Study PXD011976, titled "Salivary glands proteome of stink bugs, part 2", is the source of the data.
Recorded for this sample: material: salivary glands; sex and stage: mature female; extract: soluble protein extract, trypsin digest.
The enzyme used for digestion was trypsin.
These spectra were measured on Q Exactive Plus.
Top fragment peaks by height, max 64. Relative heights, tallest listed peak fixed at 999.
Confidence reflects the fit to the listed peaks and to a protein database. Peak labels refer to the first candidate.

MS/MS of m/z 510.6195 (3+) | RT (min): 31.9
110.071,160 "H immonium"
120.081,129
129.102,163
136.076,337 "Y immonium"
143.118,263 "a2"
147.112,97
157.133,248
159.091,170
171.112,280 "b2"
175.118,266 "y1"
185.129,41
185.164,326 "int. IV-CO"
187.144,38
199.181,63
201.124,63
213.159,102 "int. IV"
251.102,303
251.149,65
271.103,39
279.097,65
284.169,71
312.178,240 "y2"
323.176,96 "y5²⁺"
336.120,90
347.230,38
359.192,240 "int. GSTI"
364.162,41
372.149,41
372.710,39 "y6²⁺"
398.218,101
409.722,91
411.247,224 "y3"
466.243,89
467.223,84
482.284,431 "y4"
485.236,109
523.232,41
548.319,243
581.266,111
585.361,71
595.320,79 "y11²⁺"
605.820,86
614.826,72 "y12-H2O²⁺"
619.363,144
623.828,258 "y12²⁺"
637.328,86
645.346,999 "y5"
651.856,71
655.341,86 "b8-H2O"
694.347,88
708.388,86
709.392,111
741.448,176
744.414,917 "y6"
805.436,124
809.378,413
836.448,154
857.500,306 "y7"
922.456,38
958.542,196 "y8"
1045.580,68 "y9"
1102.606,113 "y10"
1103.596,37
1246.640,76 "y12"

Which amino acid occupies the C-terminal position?
Arginine, written R.

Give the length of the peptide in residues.
15 residues.

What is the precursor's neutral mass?
Applying (m/z − 1.00728) × 3 yields 1528.837 Da.

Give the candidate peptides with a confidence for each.
LGIGSGSTIVYAVHR
Posterior probability: 0.99
Runners-up: none

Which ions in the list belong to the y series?
y1, y2, y3, y4, y5, y6, y7, y8, y9, y10, y11 and y12.

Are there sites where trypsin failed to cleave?
None.

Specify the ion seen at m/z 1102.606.
That peak, m/z 1102.606, is y10: the last 10 residues (GSTIVYAVHR), charge 1+.

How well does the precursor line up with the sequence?
Taking 510.6193 as the calculated m/z, the error equals +0.3 ppm.